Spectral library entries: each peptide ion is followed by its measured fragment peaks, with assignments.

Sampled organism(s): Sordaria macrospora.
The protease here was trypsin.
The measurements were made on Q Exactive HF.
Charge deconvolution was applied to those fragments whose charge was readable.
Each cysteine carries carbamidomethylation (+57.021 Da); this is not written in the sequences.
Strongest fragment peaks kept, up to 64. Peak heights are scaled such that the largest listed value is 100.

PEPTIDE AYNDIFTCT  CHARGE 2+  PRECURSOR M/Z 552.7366
84.045 ... 8
84.082 ... 5
86.097 ... 60 Imm-L/I
87.056 ... 5 Imm-N
88.040 ... 7 Imm-D
101.072 ... 13
102.056 ... 7 y1-H2O
119.082 ... 6
120.066 ... 16 y1
120.081 ... 16 Imm-F
129.103 ... 9
130.087 ... 5
133.044 ... 17 Imm-C(cam)
136.076 ... 100 Imm-Y
147.113 ... 12
155.119 ... 7
157.134 ... 11
171.077 ... 9
175.119 ... 20
183.113 ... 10
185.129 ... 7
187.145 ... 11
200.140 ... 56
207.113 ... 36 a2
215.140 ... 5
228.135 ... 12
229.118 ... 4
230.077 ... 8
233.092 ... 12
235.108 ... 15 b2
243.133 ... 5
249.123 ... 4
260.198 ... 8
261.088 ... 6
262.086 ... 21 y2-H2O
272.124 ... 10
278.114 ... 15
280.097 ... 25 y2
283.144 ... 4
311.139 ... 5
327.135 ... 4
343.161 ... 10 int NDI
345.214 ... 8
346.175 ... 7
348.120 ... 5
356.193 ... 4
381.142 ... 4 y3
391.146 ... 4
393.139 ... 6 int YND
417.249 ... 8
423.262 ... 5
464.178 ... 14 b4
530.332 ... 7
586.325 ... 8
601.368 ... 14
644.385 ... 8
689.358 ... 4
715.371 ... 5
748.438 ... 27
828.455 ... 6
858.483 ... 11
876.496 ... 34
942.500 ... 4
999.569 ... 7
Confidence in the match: secure

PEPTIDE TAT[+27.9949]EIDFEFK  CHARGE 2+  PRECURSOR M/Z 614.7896
86.097 ... 20 Imm-L/I
101.072 ... 13
102.056 ... 5 Imm-E
120.081 ... 32 Imm-F
129.103 ... 9 y1-H2O
130.087 ... 5 y1-NH3
136.076 ... 7
141.066 ... 3
145.097 ... 100 a2
147.113 ... 10 y1
155.082 ... 5 b2-H2O
157.134 ... 6
159.077 ... 7
166.087 ... 4
171.113 ... 4
173.093 ... 53 b2
175.120 ... 6
183.150 ... 13
185.129 ... 11
187.072 ... 19
199.108 ... 4
201.123 ... 2
207.113 ... 3
211.145 ... 9
213.087 ... 10
235.108 ... 10 int DF-CO
238.119 ... 3
241.082 ... 10
256.130 ... 12
263.103 ... 24 int DF
276.171 ... 3 y2-H2O
277.119 ... 8 int FE
281.113 ... 8
284.125 ... 3 b3-H2O
288.196 ... 3
294.181 ... 29 y2
302.135 ... 7 b3
334.140 ... 3
345.225 ... 5
354.166 ... 5
385.170 ... 6
392.145 ... 11 int DFE
395.270 ... 2
405.214 ... 10 y3-H2O
423.226 ... 6 y3
460.252 ... 3
469.194 ... 20
486.781 ... 4
505.230 ... 3 int EIDF
559.321 ... 4
570.294 ... 18 y4
672.400 ... 3
685.320 ... 20 y5
745.300 ... 2
774.455 ... 4
798.406 ... 16 y6
875.512 ... 3
927.445 ... 9 y7
972.559 ... 7
1017.573 ... 4
1038.481 ... 33 y8-H2O
1056.491 ... 2 y8
1127.522 ... 5 y9
1238.674 ... 4
Confidence in the match: probable

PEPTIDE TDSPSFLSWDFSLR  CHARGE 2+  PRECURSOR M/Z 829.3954
120.081 ... 13 Imm-F
129.066 ... 3
129.103 ... 5
136.076 ... 7
147.114 ... 4
157.098 ... 11 int SP-CO
159.092 ... 3 Imm-W
167.082 ... 9 int SP-H2O
171.077 ... 5
175.120 ... 14 y1
185.093 ... 18 int SP
189.087 ... 5 a2
201.124 ... 4 int LS
207.113 ... 4
215.139 ... 4
217.082 ... 24 b2
228.135 ... 5
229.119 ... 3
233.165 ... 3
235.111 ... 3
253.130 ... 4
254.114 ... 10 int SPS-H2O
272.126 ... 4 int SPS
286.104 ... 4 b3-H2O
288.202 ... 5 y2
304.115 ... 7 b3
310.161 ... 5
313.114 ... 4
314.151 ... 14 int PSF-H2O
331.124 ... 5
332.161 ... 16 int PSF
348.190 ... 3 int SFL
375.236 ... 8 y3
401.181 ... 7
417.254 ... 5
419.192 ... 4 int SPSF
445.248 ... 5 int PSFL
452.177 ... 4
470.190 ... 4 b5-H2O
487.209 ... 5
504.285 ... 4
514.266 ... 3
522.305 ... 32 y4
532.277 ... 5 int PSFLS
599.244 ... 4
617.257 ... 5 b6-H2O
637.333 ... 19 y5
730.336 ... 4 b7-H2O
753.380 ... 5
823.412 ... 31 y6
892.428 ... 5 y7-H2O
910.444 ... 100 y7
1023.528 ... 58 y8
1052.517 ... 4
1062.558 ... 5
1084.621 ... 12
1170.594 ... 30 y9
1212.684 ... 6
1257.628 ... 29 y10
1300.632 ... 3
1336.656 ... 4
1354.682 ... 39 y11
1423.705 ... 6 y12-H2O
1658.857 ... 5
Confidence in the match: secure

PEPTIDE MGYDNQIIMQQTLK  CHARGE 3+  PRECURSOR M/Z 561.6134
120.081 ... 28
129.103 ... 34 y1-H2O
130.087 ... 11 y1-NH3
136.076 ... 85 Imm-Y
143.118 ... 25
147.113 ... 23 y1
157.134 ... 31
159.092 ... 60
169.134 ... 10
171.113 ... 15
175.120 ... 23
183.150 ... 16
185.092 ... 11
185.129 ... 18
189.070 ... 11 b2
199.109 ... 12
199.181 ... 9
201.124 ... 10
211.145 ... 16
213.087 ... 21
215.139 ... 17
260.108 ... 12
260.197 ... 9 y2
286.139 ... 10
300.155 ... 14
310.160 ... 25
336.120 ... 21 int GYD
361.245 ... 13 y3
373.206 ... 15
399.168 ... 12
442.232 ... 12
454.714 ... 13
467.160 ... 17 b4
489.302 ... 11 y4
505.283 ... 11
506.264 ... 56
528.291 ... 51
530.305 ... 14
571.297 ... 10
584.283 ... 12
598.229 ... 27
600.337 ... 10 y5-NH3
603.309 ... 11
604.339 ... 11
617.363 ... 19 y5
629.375 ... 10
667.275 ... 12
675.208 ... 16
692.234 ... 23 b6-NH3
700.332 ... 16
709.255 ... 16 b6
726.429 ... 100
748.406 ... 77 y6
751.419 ... 14
813.417 ... 21
861.491 ... 67 y7
912.515 ... 13
914.466 ... 25
937.484 ... 34
1008.523 ... 20
1011.519 ... 15
1094.519 ... 11
1600.779 ... 13
1618.799 ... 15
Confidence in the match: secure